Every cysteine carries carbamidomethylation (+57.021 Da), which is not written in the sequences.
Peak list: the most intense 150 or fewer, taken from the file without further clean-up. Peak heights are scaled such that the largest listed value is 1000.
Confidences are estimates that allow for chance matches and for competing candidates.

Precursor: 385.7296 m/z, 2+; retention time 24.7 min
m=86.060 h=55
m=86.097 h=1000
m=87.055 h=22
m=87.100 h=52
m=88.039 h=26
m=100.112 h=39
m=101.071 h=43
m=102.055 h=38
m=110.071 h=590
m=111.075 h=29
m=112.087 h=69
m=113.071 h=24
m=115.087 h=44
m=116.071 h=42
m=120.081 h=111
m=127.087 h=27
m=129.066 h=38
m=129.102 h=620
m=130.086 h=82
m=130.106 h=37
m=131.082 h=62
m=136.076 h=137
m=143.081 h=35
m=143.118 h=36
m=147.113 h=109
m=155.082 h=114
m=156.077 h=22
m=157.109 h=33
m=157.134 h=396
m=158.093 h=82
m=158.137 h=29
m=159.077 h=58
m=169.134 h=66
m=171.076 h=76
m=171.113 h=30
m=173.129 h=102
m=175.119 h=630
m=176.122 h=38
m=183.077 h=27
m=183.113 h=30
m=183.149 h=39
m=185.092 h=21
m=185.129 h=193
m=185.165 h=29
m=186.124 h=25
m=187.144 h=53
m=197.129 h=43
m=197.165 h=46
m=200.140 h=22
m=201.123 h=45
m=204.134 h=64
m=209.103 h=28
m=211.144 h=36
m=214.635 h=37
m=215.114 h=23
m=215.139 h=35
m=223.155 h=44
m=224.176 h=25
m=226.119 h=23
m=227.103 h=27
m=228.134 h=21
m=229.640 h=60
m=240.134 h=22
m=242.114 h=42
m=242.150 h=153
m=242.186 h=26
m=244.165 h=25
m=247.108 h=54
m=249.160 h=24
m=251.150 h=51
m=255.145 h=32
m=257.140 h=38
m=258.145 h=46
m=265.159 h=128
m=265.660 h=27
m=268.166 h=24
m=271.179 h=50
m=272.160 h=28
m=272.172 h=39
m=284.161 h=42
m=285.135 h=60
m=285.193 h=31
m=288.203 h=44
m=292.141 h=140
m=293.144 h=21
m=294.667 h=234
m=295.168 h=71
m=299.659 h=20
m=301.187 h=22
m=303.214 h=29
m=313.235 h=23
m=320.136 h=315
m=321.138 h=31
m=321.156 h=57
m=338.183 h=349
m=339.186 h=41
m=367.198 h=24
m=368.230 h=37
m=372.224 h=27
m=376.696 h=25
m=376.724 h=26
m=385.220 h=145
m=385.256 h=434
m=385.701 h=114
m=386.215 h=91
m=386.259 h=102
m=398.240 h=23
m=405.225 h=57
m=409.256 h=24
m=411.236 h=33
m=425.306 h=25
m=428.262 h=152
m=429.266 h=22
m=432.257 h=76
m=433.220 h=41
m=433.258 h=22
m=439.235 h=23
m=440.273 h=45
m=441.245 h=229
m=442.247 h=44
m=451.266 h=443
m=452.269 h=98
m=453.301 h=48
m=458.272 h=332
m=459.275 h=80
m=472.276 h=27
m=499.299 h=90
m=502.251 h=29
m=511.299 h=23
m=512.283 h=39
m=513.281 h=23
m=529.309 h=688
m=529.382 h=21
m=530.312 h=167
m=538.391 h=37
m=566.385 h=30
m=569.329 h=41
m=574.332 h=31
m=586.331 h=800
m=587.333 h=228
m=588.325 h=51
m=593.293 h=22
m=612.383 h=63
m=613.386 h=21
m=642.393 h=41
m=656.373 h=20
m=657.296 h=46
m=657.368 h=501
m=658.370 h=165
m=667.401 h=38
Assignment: IAGPEKR, 99%
PTMs: none
Intensity explained: 41%
Source protein: Nicotinate phosphoribosyltransferase (NAPRT, Q6XQN6)
Position in protein: 158-164
Taxon: Homo sapiens
Neutral mass: 769.445 Da
Residues the ladder does not order: none
Identified fragments: 86.097 [imm(L/I)] | 87.100 [imm(L/I)+i] | 101.071 [AG-28 internal] | 102.055 [imm(E)] | 112.087 [imm(R-17)] | 127.087 [GP-28 internal] | 129.066 [AG internal] | 155.082 [GP internal] | 157.109 [y1-18] | 157.134 [a2] | 158.093 [y1-17] | 158.137 [a2+i] | 175.119 [y1] | 176.122 [y1+i] | 185.129 [b2] | 226.119 [AGP internal] | 227.103 [PE internal] | 240.134 [EK-18 internal] | 242.150 [b3] | 258.145 [EK internal] | 265.159 [y4^2] | 265.660 [y4^2+i] | 303.214 [y2] | 376.724 [prec-18^2] | 432.257 [y3] | 433.258 [y3+i] | 511.299 [y4-18] | 512.283 [y4-17] | 529.309 [y4] | 530.312 [y4+i] | 586.331 [y5] | 587.333 [y5+i] | 657.368 [y6] | 658.370 [y6+i]

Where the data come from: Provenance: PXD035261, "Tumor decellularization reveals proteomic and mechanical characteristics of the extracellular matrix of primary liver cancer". Source organism: Homo sapiens. For digestion, trypsin was used. Which instrument and fragmentation? Orbitrap Fusion Lumos and HCD.